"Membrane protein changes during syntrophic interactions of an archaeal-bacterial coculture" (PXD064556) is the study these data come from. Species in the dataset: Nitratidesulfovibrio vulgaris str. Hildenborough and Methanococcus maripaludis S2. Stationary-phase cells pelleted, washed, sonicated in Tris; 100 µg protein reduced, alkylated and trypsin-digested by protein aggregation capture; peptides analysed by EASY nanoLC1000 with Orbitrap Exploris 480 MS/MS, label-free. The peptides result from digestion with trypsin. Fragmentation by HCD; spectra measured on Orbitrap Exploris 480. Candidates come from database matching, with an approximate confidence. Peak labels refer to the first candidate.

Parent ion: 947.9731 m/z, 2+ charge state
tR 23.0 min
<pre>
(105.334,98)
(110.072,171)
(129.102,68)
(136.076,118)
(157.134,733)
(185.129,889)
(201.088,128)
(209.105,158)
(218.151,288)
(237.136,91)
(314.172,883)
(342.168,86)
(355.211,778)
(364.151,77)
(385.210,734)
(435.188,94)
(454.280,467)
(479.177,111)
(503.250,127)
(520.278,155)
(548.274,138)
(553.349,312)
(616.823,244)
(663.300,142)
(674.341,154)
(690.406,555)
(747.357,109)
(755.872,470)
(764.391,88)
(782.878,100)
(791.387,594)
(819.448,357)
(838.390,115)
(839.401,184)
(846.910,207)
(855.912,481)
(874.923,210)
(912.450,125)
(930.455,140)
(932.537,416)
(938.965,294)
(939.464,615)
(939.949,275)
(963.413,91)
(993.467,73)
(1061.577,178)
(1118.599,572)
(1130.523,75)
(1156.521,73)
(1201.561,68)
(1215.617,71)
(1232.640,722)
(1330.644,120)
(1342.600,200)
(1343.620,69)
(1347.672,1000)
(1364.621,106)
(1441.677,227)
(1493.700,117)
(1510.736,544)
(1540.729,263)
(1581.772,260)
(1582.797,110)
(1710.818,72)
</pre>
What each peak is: 218.151: y2, 355.211: y3, 454.280: y4, 553.349: y5, 690.406: y6, 819.448: y7, 932.537: y8, 1061.577: y9, 1118.599: y10, 1232.640: y11, 616.823: y11 2+, 1347.672: y12, 674.341: y12 2+, 1510.736: y13, 755.872: y13 2+, 1581.772: y14, 791.387: y14 2+, 1710.818: y15, 855.912: y15 2+, 912.450: y16 2+, 185.129: b2, 314.172: b3, 385.210: b4, 548.274: b5, 663.300: b6, 963.413: b9, 1342.600: b12, 1441.677: b13, 1540.729: b14, 839.401: b15 2+, 874.923: b16 2+, 129.102: y1-H2O, 1215.617: y11-NH3, 1330.644: y12-NH3, 1493.700: y13-NH3, 747.357: y13-NH3 2+, 782.878: y14-NH3 2+, 846.910: y15-H2O 2+, 157.134: a2, 520.278: a5, 938.965: parent-H2O 2+, 939.464: parent-NH3 2+, 201.088: int. EA, 209.105: int. HA, 237.136: int. HV, 364.151: int. EAY, 479.177: int. EAYD, 110.072: immonium H, 136.076: immonium Y
Peptide matches:
* ALEAYDNGELEHVVHAK [99%]
Modified residues: none; Elemental formula: C83H127N23O28; Cleavages seen: 16 of 16; Protein's organism: Nitratidesulfovibrio vulgaris; Neutral mass: 1893.932 Da; Residues whose order the peaks leave open: none